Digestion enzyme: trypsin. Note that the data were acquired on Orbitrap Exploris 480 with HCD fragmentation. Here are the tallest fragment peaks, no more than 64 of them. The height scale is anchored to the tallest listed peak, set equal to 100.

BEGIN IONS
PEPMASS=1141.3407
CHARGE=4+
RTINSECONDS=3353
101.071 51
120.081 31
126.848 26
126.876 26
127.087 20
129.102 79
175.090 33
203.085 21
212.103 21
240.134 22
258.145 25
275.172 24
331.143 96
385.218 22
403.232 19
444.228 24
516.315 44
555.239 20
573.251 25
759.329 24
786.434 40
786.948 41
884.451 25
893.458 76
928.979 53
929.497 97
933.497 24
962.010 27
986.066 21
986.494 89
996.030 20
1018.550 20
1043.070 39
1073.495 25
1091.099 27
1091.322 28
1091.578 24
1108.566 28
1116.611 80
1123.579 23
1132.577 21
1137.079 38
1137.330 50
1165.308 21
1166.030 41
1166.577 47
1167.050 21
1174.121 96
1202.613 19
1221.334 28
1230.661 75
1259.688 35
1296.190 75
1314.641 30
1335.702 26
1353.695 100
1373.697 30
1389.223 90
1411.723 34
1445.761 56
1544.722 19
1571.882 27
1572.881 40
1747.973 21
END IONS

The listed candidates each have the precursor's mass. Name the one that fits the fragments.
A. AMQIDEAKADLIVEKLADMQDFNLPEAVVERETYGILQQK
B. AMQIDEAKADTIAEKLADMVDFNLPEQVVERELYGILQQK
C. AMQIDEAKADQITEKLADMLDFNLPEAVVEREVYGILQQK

Candidate C.

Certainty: secure
Annotation:
  1353.695 y23++
  929.497 y16++
  331.143 b3
  1174.121 y20++
  1389.223 y24++
  986.494 b18++
  1116.611 y19++
  129.102 y1-H2O
  893.458 b16++
  1296.190 y22++
  1230.661 y21++
  1445.761 y25++
  928.979 b17++
  101.071 imm Q
  1137.330 precursor-NH3++++ isotope
  516.315 y4
  1043.070 y18++
  1137.079 precursor-NH3++++
  175.090 a2
  120.081 imm F
  1314.641 b12
  1373.697 y36+++
  1108.566 b20++
  1073.495 b10
  258.145 y2-NH3
  884.451 b16-H2O++
  275.172 y2
  759.329 b7
  444.228 b4
  1123.579 y39++++
  385.218 y3-H2O
  203.085 b2
  986.066 y17++
  403.232 y3
  1544.722 b14